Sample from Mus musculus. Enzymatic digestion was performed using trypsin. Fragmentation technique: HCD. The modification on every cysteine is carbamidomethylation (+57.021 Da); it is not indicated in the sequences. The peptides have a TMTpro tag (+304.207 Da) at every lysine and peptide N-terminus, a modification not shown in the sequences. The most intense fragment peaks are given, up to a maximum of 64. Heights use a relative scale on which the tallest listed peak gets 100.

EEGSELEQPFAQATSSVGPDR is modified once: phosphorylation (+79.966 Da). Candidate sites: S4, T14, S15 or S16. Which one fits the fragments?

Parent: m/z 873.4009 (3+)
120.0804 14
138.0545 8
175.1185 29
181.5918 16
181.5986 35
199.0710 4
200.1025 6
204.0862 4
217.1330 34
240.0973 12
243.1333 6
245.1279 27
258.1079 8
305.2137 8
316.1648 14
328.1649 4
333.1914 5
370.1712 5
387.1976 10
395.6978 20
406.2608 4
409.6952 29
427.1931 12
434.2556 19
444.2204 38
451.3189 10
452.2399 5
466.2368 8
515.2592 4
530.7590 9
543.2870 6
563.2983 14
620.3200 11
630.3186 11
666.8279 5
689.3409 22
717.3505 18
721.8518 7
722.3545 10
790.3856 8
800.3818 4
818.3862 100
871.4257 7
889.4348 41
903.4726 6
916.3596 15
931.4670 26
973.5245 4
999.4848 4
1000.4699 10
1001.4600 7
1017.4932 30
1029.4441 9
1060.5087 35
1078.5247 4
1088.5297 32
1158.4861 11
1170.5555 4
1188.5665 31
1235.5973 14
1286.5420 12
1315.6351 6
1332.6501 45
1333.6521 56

The residue carrying it is S4: EEGS[+79.9663]ELEQPFAQATSSVGPDR. y9 at 889.4348, y11 at 1088.5297 and y13 at 1332.6501 can be matched with the modification on S4, but not with it on T14. y9 at 889.4348, y11 at 1088.5297 and y13 at 1332.6501 can be explained by S4 but not by S15. What is seen for y9 at 889.4348, y11 at 1088.5297 and y13 at 1332.6501 fits S4 and does not fit S16.

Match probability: 99%
Fragment ions:
120.0804,imm(F)
175.1185,y1
200.1025,internal AQ
217.1330,internal PF-CO
240.0973,internal EQ-H2O
243.1333,internal EL
245.1279,internal PF
258.1079,internal EQ
305.2137,tag ion
316.1648,internal PFA
370.1712,y3-NH3
387.1976,y3
406.2608,a1
427.1931,y4-NH3
434.2556,b1
444.2204,y4
515.2592,internal PFAQA
543.2870,y5
563.2983,b2
620.3200,b3
630.3186,y6
666.8279,y13²⁺
689.3409,b4-H3PO4
717.3505,y7
721.8518,y14-H2O²⁺
722.3545,y14-H2O²⁺+i
800.3818,y8-H2O
871.4257,y9-H2O
889.4348,y9
916.3596,b5
931.4670,b6-H3PO4
999.4848,y10-H2O
1000.4699,y10-NH3
1017.4932,y10
1029.4441,b6
1060.5087,b7-H3PO4
1088.5297,y11
1158.4861,b7
1188.5665,b8-H3PO4
1235.5973,y12
1286.5420,b8
1315.6351,y13-NH3
1332.6501,y13
1333.6521,y13+i